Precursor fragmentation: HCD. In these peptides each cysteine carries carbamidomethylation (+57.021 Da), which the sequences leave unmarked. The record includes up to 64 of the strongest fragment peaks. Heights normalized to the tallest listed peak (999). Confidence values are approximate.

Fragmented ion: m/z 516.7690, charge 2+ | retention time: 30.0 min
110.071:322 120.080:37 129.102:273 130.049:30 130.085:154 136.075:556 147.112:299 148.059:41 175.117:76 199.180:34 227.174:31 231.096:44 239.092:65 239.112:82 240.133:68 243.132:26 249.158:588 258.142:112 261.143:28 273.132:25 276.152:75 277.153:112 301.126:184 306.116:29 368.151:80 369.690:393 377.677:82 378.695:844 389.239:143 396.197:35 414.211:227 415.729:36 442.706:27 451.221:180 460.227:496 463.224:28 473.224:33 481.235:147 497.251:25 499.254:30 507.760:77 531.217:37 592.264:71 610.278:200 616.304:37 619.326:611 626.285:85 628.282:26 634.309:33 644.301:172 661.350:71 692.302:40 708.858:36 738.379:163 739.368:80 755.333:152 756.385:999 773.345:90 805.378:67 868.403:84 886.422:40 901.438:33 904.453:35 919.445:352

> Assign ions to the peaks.
y1 at 147.112, y2 at 276.152, y3 at 389.239, y5 at 619.326, y6 at 756.385, y6 2+ at 378.695, y7 at 919.445, y7 2+ at 460.227, b2 at 277.153, b3 at 414.211, b5 at 644.301, b7 at 886.422, y1-H2O at 129.102, y1-NH3 at 130.085, y2-H2O at 258.142, y6-H2O at 738.379, y6-H2O 2+ at 369.690, y7-H2O at 901.438, y7-H2O 2+ at 451.221, b3-H2O at 396.197, b4-H2O at 497.251, b5-H2O at 626.285, b6-H2O at 739.368, a2 at 249.158, a5 at 616.304, parent-H2O 2+ at 507.760, int TE at 231.096, int HT at 239.112, int EL at 243.132, int YH-CO at 273.132, int YH at 301.126, int HTE at 368.151, int TELE at 473.224, int HTEL at 481.235, int YHTE at 531.217, Imm-H at 110.071, Imm-Y at 136.075

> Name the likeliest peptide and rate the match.
1. IYHTELEK [99%]

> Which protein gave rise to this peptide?
Pre-B-cell leukemia transcription factor 1 (PBX1, P40424), residues 160 to 167; number of other genes with the same peptide: 1.

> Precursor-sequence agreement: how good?
The calculated value is m/z 516.7717, and the resulting error is -5.1 ppm.